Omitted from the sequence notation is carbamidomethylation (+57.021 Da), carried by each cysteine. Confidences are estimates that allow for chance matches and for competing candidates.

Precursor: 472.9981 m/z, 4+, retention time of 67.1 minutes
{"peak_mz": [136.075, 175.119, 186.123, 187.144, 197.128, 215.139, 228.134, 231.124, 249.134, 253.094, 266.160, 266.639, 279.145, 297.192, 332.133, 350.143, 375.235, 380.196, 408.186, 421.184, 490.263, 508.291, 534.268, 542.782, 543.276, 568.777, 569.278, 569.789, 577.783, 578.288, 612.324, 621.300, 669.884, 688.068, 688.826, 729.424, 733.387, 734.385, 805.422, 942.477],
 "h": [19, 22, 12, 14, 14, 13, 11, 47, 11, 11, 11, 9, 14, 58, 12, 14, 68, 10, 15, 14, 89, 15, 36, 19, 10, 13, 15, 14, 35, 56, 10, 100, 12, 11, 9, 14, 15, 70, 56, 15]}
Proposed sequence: KHLEINPDHAIMDSLR
Estimated confidence: very strong
PTMs: none | Chemical formula: C81H133N25O25S | Error: +0.4 ppm | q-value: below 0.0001 | Protein: Histidine kinase/HSP90-like ATPase domain-containing protein (NEMVEDRAFT_v1g178640, A7RJ66) | Position in protein: 626-641 | Observed mass: 1887.963 Da | Order not shown by the fragments: K1-H2, L3-E4, I5-N6, P7-D8, S14-L15
Peak assignments: 175.119 -> y1; 375.235 -> y3; 490.263 -> y4; 621.300 -> y5; 734.385 -> y6; 805.422 -> y7; 942.477 -> y8; 577.783 -> y10^2; 266.160 -> b2; 508.291 -> b4; 542.782 -> b9^2; 568.777 -> y10-H2O^2; 249.134 -> b2-NH3; 534.268 -> b9-NH3^2; 569.789 -> b10-NH3^2; 228.134 -> int. IN; 253.094 -> int. DH; 350.143 -> int. PDH; 421.184 -> int. PDHA; 569.278 -> y10-H2O^2 M+1

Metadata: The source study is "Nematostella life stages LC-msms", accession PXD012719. Sample species: Nematostella vectensis. The study compares proteomes, especially toxin abundances, across life stages of the sea anemone Nematostella vectensis. Unfertilized eggs (4 replicates) were re-run separately from other stages to avoid carry-over of abundant adult toxins, and one adult female sample was re-run for comparability with the earlier dataset. The digest was prepared with trypsin. The mass spectrometer used was Q Exactive, with HCD as the fragmentation method.